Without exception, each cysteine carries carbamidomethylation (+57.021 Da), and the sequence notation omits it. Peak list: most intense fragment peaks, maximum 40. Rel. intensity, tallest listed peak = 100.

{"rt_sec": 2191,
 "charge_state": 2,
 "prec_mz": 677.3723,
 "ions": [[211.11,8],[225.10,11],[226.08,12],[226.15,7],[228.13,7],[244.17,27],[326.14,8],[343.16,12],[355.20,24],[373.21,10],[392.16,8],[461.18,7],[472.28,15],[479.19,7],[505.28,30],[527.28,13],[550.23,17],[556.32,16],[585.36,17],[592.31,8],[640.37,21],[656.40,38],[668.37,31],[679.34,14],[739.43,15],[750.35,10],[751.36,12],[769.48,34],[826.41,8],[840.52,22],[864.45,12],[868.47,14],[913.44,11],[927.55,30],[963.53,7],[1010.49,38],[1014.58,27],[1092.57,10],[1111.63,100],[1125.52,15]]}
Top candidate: QNPSSALALVEPK
Confidence: confident
Error: +0.0 ppm | Intensity explained: 63% | Neutral mass: 1352.730 Da | Residues whose order the peaks leave open: Q1-N2, P12-K13
Labelled peaks:
1111.63  y11
656.40  y6
769.48  y7
668.37  parent-H2O^2
927.55  y9
1014.58  y10
244.17  y2
355.20  y3-H2O
840.52  y8
585.36  y5
556.32  y11^2
472.28  y4
527.28  int. PSSALA
864.45  b9-H2O
226.08  b2-NH3
225.10  b2-H2O
1092.57  b11-H2O
373.21  y3
963.53  b10-H2O
226.15  y2-H2O
Probably mixed in: NLDPSFSSPNFK, charge 2, m/z 676.83; its peaks: b2 228.13, b3 343.16, y4 505.28, y5 592.31, y6 679.34, y7 826.41, y8 913.44, y9 1010.49, y10 1125.52

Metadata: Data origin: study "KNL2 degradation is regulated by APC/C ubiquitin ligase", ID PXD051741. The sample derives from Arabidopsis thaliana. Experimental condition: extract: IgG bead affinity purification, in-gel tryptic digest. Peptides were generated by digestion with trypsin. Acquired on maXis.